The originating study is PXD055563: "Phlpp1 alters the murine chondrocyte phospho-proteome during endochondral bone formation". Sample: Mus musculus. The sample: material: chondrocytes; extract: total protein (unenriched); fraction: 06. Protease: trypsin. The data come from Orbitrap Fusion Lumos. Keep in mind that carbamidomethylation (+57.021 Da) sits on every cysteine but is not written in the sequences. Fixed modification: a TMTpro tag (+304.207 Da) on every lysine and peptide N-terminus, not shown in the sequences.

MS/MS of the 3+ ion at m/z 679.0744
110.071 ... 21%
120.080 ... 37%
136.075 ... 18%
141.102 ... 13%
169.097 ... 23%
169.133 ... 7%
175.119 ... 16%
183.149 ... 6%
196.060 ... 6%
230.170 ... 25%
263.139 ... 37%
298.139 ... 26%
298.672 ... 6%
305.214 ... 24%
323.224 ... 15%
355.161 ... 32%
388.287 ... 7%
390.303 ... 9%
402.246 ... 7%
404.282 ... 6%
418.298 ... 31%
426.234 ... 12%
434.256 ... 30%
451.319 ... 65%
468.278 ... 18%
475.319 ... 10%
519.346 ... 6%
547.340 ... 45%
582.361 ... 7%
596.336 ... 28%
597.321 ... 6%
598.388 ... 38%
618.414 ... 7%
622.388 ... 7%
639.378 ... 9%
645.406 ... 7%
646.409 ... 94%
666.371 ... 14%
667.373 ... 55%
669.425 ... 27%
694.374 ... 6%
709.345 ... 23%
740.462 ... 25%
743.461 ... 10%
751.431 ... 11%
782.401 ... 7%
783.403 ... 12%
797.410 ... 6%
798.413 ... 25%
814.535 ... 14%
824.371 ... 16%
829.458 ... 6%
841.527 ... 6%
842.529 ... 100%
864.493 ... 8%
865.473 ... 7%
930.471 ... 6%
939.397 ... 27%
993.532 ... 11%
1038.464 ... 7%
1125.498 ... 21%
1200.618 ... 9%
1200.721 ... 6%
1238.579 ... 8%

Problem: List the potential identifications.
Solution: EIVPVPAEGVAAFK
ID confidence: 0.99

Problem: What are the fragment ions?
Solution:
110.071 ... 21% [none]
120.080 ... 37% [imm F]
136.075 ... 18% [none]
141.102 ... 13% [none]
169.097 ... 23% [none]
169.133 ... 7% [none]
175.119 ... 16% [none]
183.149 ... 6% [none]
196.060 ... 6% [none]
230.170 ... 25% [none]
263.139 ... 37% [none]
298.139 ... 26% [internal PAE]
298.672 ... 6% [none]
305.214 ... 24% [cleaved tag]
323.224 ... 15% [none]
355.161 ... 32% [internal PAEG]
388.287 ... 7% [none]
390.303 ... 9% [none]
402.246 ... 7% [none]
404.282 ... 6% [none]
418.298 ... 31% [none]
426.234 ... 12% [none]
434.256 ... 30% [b1]
451.319 ... 65% [y1]
468.278 ... 18% [none]
475.319 ... 10% [none]
519.346 ... 6% [a2]
547.340 ... 45% [b2]
582.361 ... 7% [none]
596.336 ... 28% [none]
597.321 ... 6% [none]
598.388 ... 38% [y2]
618.414 ... 7% [a3]
622.388 ... 7% [none]
639.378 ... 9% [none]
645.406 ... 7% [none]
646.409 ... 94% [b3]
666.371 ... 14% [none]
667.373 ... 55% [none]
669.425 ... 27% [y3]
694.374 ... 6% [none]
709.345 ... 23% [none]
740.462 ... 25% [y4]
743.461 ... 10% [b4]
751.431 ... 11% [none]
782.401 ... 7% [none]
783.403 ... 12% [none]
797.410 ... 6% [none]
798.413 ... 25% [none]
814.535 ... 14% [a5]
824.371 ... 16% [none]
829.458 ... 6% [none]
841.527 ... 6% [none]
842.529 ... 100% [b5]
864.493 ... 8% [none]
865.473 ... 7% [none]
930.471 ... 6% [none]
939.397 ... 27% [none]
993.532 ... 11% [none]
1038.464 ... 7% [none]
1125.498 ... 21% [none]
1200.618 ... 9% [none]
1200.721 ... 6% [none]
1238.579 ... 8% [none]
Likely interfering peptide: YQAMLSVDDCFGLGR [z=3] - y1 175.119, y4 402.246, b2 596.336, b3 667.373, y6 709.345, b4 798.413, y7 824.371, y8 939.397, y9 1038.464, y10 1125.498, y11 1238.579